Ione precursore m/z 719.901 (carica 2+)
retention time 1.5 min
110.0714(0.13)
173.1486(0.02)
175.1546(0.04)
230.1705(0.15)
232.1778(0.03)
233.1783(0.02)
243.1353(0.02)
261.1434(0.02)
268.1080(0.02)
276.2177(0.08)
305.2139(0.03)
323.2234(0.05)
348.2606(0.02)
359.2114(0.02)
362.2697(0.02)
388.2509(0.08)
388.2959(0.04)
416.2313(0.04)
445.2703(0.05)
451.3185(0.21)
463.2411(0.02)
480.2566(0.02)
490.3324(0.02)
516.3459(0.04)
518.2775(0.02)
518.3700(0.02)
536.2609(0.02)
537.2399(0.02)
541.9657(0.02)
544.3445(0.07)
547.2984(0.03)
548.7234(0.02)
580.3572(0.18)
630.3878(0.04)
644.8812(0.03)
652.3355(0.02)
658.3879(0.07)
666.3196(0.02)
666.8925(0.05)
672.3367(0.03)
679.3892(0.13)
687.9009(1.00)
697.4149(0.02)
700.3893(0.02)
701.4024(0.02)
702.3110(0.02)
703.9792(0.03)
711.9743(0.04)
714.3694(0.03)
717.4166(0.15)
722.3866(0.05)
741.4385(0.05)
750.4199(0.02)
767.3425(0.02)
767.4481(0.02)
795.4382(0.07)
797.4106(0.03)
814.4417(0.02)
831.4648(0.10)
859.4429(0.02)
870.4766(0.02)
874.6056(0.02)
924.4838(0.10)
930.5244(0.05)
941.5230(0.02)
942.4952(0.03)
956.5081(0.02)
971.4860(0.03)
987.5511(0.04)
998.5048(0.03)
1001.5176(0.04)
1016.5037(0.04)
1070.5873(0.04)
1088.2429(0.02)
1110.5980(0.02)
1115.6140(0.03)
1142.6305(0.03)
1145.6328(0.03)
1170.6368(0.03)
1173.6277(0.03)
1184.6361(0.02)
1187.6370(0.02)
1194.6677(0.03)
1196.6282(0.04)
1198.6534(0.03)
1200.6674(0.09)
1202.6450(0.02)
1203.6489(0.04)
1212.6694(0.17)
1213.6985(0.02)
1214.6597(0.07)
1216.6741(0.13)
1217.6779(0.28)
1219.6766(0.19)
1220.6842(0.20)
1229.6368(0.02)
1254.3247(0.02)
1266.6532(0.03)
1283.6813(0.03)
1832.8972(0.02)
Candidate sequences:
  [+304.2071]-M[+15.9949]GVNHEK[+304.2071] [very high, 99%]
PTMs: a TMTpro tag on the N-terminus, oxidation on M1 and a TMTpro tag on K7
Chemical formula: C49[13C]14H105N13[15N]4O18S
Calculated monoisotopic mass: 1437.7895 Da
Bonds covered: 6 of 6
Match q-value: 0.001
Protein: Glyceraldehyde-3-phosphate dehydrogenase (GAPDH, P04406)
Neutral mass: 1437.787 Da
Cleavage: one end was not made by the enzyme
Residues the ladder does not order: none
Fragment annotation: 110.0714 immonium H | 305.2139 cleaved tag | 416.2313 y4^2 | 445.2703 b2-CH4SO | 451.3185 y1 | 580.3572 y2 | 687.9009 precursor-CH4SO^2 | 700.3893 y3-NH3 | 717.4166 y3 | 722.3866 b4 | 795.4382 b5-CH4SO | 814.4417 y4-NH3 | 831.4648 y4 | 859.4429 b5 | 924.4838 b6-CH4SO | 930.5244 y5 | 987.5511 y6

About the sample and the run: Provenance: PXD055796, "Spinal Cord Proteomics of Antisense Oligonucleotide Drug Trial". The sample was taken from Homo sapiens. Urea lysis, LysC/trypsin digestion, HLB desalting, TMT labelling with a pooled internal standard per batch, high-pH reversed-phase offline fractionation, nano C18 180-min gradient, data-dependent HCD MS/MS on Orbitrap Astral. Conditions of this sample: run type: fraction series; material: spinal cord tissue; extract: high-pH reversed-phase peptide fraction; fraction: 87. Proteolysis was carried out with trypsin. Data were collected with HCD fragmentation on Orbitrap Astral.